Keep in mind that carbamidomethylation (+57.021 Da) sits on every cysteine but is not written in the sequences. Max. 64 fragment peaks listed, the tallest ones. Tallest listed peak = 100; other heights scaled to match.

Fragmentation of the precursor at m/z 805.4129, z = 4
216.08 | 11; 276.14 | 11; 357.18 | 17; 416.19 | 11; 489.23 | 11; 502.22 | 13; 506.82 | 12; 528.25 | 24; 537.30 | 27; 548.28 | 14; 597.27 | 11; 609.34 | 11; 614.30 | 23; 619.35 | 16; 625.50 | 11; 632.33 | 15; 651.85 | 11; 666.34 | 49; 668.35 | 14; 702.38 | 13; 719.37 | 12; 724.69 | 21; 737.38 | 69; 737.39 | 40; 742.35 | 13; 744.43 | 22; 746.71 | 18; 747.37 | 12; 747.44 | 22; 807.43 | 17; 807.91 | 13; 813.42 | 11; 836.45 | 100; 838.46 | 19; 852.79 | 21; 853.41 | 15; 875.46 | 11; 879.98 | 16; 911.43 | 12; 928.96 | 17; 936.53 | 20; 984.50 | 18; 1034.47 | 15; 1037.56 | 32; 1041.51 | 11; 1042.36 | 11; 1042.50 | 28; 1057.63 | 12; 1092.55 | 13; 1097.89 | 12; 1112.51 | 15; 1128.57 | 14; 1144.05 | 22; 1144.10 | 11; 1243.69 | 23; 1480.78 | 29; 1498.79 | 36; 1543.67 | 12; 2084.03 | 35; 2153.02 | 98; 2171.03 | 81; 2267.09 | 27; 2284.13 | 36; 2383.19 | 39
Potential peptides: {"KALYSAISNAENNHNLDIDSLVVAEAYVGK": "very likely"}
Modifications: none | Theoretical neutral mass: 3217.6255 Da | From protein: Large ribosomal subunit protein uL22 (rplV, Q9A8U8) | Protein's organism: Caulobacter vibrioides | Stretches of unproven order: K1-I7, S8-D19, A26-K30
Peak annotations: 537.30 = y5 | 666.34 = y6 | 719.37 = y7-H2O | 737.39 = y7 | 747.44 = b7 | 836.45 = y8 | 1042.50 = b19^2+ | 2153.02 = b20-H2O | 2171.03 = b20 | 2267.09 = b21-NH3 | 2284.13 = b21 | 2383.19 = b22

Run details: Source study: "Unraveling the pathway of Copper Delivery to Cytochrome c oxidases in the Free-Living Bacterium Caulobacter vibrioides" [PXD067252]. In terms of species, the sample is from Caulobacter vibrioides NA1000. Sample details: strain: NA1000; material: whole cells. Protease used: trypsin. Data acquired on timsTOF Pro.